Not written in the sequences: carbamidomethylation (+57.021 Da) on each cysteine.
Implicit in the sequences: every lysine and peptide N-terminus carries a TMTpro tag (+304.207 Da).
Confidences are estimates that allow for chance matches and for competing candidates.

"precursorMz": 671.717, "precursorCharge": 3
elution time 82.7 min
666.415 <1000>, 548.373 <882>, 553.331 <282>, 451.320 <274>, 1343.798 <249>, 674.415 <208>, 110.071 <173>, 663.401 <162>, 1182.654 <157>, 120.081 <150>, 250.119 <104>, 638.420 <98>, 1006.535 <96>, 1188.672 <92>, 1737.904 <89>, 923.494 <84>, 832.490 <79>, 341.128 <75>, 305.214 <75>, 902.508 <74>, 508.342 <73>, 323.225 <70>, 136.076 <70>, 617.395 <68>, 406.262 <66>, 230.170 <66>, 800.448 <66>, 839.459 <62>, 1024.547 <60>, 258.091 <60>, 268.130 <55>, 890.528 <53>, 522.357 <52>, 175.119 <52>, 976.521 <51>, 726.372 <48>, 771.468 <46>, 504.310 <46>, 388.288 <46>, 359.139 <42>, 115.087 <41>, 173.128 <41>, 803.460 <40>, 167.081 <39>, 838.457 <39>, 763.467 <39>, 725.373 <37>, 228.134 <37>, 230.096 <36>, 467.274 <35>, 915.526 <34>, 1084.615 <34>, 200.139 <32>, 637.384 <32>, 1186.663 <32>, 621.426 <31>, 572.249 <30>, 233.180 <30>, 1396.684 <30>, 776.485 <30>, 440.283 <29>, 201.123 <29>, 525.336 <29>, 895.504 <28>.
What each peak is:
b3: 666.415
y2: 548.373
b2: 553.331
y1: 451.320
y3: 663.401
F immonium: 120.081
a3: 638.420
b6-H2O: 1006.535
b5: 923.494
int(PCT-H2O): 341.128
cleaved tag: 305.214
b1: 406.262
b6: 1024.547
int(PC): 258.091
y5: 890.528
int(PCT): 359.139
int(TV-CO): 173.128
b4: 763.467
int(NL): 228.134
int(PC-CO): 230.096
int(NL-CO): 200.139
int(PCTVN): 572.249
y4: 776.485
int(TV): 201.123
a2: 525.336
a5: 895.504
Possible identities:
* TFLPCTVNLDPK [0.99]
PTMs: only the fixed ones | Chemical formula: C79[13C]14H151N17[15N]4O25S | Theoretical neutral mass: 2012.1262 Da | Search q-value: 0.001 | Source protein: Kinase D-interacting substrate of 220 kDa (Kidins220, Q9EQG6) | Position in protein: 1046-1057 | Species: Rattus norvegicus | Measured neutral mass: 2012.129 Da
Likely also present: AQLADSFHLQQFFR (3+), giving y1 175.119, b2 504.310, b3 617.395, y5 725.373, b5 803.460, y6 838.457

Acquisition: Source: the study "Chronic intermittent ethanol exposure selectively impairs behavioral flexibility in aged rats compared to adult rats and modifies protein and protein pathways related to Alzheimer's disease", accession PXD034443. The biological material was derived from Rattus norvegicus. Young adult (8 weeks) and aged (70 weeks) rats received ethanol or water by gavage every other day ten times, then were tested for spatial memory and behavioral flexibility. Hippocampal proteomes and phosphoproteomes were compared between ethanol- and water-treated rats within each age group using TMTpro multiplexing, with one plex per age group fractionated into many runs. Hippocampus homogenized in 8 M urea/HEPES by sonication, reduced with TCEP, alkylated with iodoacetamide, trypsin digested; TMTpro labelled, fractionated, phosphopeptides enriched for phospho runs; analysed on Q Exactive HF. The sample: material: hippocampus; time: young adult (8 weeks old at start); tmt mix: ethanol gavage and water gavage rats; fraction: 13. Digestion of the proteins employed trypsin. The peptides were measured on Q Exactive HF.